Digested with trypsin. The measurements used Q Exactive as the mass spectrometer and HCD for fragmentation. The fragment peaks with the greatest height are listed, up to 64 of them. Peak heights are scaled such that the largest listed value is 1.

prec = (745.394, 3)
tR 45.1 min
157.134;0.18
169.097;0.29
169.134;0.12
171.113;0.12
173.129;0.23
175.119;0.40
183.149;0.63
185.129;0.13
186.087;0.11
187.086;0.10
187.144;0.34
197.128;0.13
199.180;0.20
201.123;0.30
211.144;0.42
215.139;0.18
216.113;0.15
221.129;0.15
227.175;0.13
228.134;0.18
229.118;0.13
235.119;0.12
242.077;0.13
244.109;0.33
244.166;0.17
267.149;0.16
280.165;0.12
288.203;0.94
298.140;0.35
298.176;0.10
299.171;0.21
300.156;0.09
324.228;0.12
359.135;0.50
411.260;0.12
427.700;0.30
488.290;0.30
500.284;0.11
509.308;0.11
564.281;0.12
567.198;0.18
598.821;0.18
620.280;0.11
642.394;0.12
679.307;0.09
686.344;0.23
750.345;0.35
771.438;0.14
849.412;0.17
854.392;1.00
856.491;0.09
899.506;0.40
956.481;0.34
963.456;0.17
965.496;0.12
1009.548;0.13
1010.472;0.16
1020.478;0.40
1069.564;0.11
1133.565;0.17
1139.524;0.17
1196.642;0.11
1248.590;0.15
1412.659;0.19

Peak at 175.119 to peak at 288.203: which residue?
Delta = 113.084; match: leucine or isoleucine (L/I) (residue mass 113.084).

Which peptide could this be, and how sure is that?
#1 ISPILNALSSVEGVPHC[Carbamidomethyl]GDIR 99%

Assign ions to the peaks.
y1 175.119, y2 288.203, y5 620.280, y7 854.392, y7++ 427.700, y10 1139.524, y13 1412.659, b2 201.123, b3 298.176, b4 411.260, b3-H2O 280.165, a2 173.129, LNA internal 299.171, PIL internal 324.228, PILNA internal 509.308, PHC[Carbamidomethyl]GD internal 567.198
Likely interfering peptide: GWDLGNVADM[Oxidation]LER, charge 2, m/z 746.35; its peaks: b2 244.109, b3 359.135, y4 564.281, y5 679.307, y6 750.345, y7 849.412, y8 963.456, y9 1020.478, y10 1133.565, y11 1248.590